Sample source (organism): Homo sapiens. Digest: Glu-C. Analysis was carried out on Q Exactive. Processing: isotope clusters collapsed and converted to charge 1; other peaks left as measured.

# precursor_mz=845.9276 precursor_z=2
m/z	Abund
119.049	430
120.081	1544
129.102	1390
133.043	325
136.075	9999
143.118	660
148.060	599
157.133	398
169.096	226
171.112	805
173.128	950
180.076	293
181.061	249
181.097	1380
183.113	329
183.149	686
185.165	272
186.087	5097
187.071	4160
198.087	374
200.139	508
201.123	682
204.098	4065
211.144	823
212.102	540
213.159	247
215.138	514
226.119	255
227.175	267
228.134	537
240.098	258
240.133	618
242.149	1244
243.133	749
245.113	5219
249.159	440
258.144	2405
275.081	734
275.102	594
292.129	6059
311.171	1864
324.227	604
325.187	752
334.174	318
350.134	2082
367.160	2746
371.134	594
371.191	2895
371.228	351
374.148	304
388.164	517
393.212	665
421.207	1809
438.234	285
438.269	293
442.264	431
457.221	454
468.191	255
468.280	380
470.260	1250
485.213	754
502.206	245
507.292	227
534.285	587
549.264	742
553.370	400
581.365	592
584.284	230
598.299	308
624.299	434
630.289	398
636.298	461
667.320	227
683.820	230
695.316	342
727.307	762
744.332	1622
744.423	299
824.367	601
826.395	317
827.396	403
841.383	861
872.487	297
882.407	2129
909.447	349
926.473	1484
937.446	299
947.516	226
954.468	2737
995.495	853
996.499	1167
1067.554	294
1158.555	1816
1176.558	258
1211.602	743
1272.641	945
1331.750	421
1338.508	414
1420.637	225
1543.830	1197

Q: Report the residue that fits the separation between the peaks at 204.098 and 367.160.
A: The difference is 163.062, which corresponds to tyrosine (Y), residue mass 163.063.

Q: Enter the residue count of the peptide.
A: A total of 15 residues.

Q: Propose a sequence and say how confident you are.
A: LEQVC(+57.02)NPIISGLYQG
How sure: very strong

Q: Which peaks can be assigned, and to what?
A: 136.08 Y immonium, 186.09 y2-18, 187.07 y2-17, 204.10 y2, 371.19 b3, 367.16 y3, 954.47 b8, 258.14 internal ISG, 350.13 y3-17, 421.21 internal SGLY, 744.33 b6, 926.47 a8, 470.26 b4, 841.38 b7, 727.31 b6-17, 485.21 internal C(+57.02)NPI, 325.19 internal NPI, 243.13 b2, 1211.60 b11, 240.13 internal ISG-18, 324.23 internal PII, 581.37 internal PIISGL, 388.16 internal QVC(+57.02), 215.14 a2, 624.30 y6, 442.26 a4, 630.29 b5, 468.28 internal PIISG, 371.23 internal IISG, 133.04 C(cam) immonium, 334.17 internal GLY, 374.15 internal VC(+57.02)N, 937.45 b8-17, 1067.55 b9, 438.27 internal NPII, 502.21 internal QVC(+57.02)N, 947.52 y9

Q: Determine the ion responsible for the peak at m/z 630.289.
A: That's b5 at m/z 630.289, in other words the first 5 residues (LEQVC), charge 1+.

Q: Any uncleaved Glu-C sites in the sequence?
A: Cleavage did not occur after E2; the total is 1.